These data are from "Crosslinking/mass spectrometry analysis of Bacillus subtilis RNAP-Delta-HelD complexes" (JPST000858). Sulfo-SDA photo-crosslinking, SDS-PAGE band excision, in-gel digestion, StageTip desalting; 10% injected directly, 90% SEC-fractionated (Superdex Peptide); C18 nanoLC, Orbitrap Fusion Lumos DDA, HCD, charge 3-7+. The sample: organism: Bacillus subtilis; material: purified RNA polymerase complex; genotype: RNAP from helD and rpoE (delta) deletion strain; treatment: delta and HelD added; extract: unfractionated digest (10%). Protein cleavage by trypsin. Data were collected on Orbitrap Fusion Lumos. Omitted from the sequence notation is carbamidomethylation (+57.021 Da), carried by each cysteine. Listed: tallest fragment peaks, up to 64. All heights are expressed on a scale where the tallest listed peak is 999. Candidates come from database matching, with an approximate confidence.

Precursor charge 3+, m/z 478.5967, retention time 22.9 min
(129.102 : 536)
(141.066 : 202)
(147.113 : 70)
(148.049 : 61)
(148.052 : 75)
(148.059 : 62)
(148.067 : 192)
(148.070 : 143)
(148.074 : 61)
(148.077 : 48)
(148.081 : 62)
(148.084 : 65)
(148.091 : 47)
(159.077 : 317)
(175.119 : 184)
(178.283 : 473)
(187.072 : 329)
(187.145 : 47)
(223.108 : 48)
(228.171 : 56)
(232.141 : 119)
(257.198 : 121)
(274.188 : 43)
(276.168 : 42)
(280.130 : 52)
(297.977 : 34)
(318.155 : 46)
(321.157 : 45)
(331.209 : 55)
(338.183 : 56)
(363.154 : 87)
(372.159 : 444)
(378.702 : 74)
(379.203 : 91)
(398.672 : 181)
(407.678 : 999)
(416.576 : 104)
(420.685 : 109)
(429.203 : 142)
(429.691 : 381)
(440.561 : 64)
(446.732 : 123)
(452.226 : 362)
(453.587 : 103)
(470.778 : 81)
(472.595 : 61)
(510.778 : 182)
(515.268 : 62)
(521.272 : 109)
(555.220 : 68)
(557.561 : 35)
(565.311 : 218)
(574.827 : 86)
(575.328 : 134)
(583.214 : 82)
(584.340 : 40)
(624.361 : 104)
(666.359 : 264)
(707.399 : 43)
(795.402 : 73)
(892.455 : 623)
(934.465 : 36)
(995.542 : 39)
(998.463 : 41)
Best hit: GEVKKPETINYR [99%]
Chemical formula: C63H104N18O20
Precursor error: +0.6 ppm
Share of listed intensity explained: 34%
Peak assignments: [(159.077, "a2"), (175.119, "y1"), (187.072, "b2"), (321.157, "y2-NH3"), (338.183, "y2"), (416.576, "y10+++"), (446.732, "y7++"), (452.226, "y3"), (472.595, "p-H2O+++"), (510.778, "y8++"), (565.311, "y4"), (574.827, "y9++"), (624.361, "y10++"), (666.359, "y5"), (795.402, "y6"), (892.455, "y7")]